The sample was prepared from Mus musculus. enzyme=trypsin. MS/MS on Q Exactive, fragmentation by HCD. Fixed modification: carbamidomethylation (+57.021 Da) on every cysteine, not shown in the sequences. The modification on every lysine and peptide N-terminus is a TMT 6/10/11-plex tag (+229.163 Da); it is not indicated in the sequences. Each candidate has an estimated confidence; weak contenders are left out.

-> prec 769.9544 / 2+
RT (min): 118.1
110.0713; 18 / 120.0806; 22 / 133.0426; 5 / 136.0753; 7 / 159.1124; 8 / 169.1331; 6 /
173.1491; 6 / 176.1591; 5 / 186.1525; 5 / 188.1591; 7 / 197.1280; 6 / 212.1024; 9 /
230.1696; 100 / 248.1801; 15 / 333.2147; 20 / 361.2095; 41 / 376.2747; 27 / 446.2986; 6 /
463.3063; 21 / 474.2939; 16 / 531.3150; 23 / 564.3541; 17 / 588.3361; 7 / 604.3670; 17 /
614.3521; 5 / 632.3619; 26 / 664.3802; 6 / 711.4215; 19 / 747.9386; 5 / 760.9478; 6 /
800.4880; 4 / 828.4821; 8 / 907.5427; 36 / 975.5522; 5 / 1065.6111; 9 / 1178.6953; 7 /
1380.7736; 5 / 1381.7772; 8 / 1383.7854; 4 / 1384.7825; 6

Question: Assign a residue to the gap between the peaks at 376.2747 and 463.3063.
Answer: The gap equals 87.0316 and corresponds to serine (S), which has a residue mass of 87.0320.

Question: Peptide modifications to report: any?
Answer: None to report.

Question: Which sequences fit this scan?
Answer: MLGTPVFTSK
P(correct): 99%
Not ruled out: -

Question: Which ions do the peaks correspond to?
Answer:
120.08	immonium F
169.13	internal PV-28
197.13	internal PV
230.17	cleaved tag
333.21	a1
361.21	b1
376.27	y1
446.30	a2
463.31	y2
474.29	b2
531.32	b3
564.35	y3
604.37	a4
614.35	b4-18
632.36	b4
711.42	y4
760.95	p-18(2+)
800.49	a6
828.48	b6
907.54	y6
975.55	b7
1065.61	y8
1178.70	y9

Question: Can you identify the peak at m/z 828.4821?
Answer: The peak at m/z 828.4821 belongs to b6, i.e. the first 6 residues (MLGTPV), charge 1+.

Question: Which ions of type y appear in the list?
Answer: y1, y2, y3, y4, y6, y8 and y9.

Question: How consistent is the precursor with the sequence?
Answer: Calculated m/z: 769.9545; error: -0.1 ppm.